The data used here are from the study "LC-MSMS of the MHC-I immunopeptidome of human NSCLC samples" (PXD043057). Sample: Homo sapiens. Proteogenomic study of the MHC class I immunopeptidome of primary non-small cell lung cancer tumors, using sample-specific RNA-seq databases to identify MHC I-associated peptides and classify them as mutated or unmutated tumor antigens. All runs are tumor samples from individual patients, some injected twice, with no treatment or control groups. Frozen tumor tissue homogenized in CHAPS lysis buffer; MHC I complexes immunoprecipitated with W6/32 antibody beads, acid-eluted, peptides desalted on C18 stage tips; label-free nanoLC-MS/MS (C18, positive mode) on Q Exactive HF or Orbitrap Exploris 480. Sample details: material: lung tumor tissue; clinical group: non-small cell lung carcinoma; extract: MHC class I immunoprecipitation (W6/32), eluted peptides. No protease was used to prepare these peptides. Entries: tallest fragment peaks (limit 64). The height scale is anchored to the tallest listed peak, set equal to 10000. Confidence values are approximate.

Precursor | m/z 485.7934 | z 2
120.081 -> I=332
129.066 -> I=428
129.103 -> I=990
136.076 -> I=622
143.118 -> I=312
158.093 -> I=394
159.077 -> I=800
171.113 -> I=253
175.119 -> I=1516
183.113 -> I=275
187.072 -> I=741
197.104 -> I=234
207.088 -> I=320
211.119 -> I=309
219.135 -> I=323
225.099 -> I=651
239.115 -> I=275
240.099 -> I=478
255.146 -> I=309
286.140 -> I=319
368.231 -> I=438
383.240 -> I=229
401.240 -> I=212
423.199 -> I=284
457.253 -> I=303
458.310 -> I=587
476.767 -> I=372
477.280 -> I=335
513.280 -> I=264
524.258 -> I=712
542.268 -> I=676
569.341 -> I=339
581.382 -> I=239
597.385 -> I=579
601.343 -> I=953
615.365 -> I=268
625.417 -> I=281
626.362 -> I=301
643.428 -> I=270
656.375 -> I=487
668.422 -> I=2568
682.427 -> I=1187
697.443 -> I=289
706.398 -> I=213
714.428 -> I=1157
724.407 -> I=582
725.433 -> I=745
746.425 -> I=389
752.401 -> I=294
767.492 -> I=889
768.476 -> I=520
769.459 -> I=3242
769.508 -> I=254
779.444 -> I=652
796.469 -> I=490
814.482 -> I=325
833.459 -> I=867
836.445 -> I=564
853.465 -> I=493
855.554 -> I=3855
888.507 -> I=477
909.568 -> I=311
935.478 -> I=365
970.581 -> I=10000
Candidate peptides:
1. DAVARLVAR	secure, 98%
Calculated mass: 969.5720 Da
Share of listed intensity explained: 52%
Backbone bonds with an ion: 7 of 8
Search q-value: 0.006
Source protein: TIR domain-containing adapter molecule 1 (TICAM1, Q8IUC6)
Assigned peaks: y1-17 (158.093), a2 (159.077), y1 (175.119), b2 (187.072), b3 (286.140), y4 (458.310), parent-17^2+ (477.280), b5 (513.280), y5-17 (597.385), b6 (626.362), y6-17 (668.422), b7 (725.433), y7-17 (767.492), a8 (768.476), b8-17 (779.444), b8 (796.469), y8 (855.554), parent (970.581)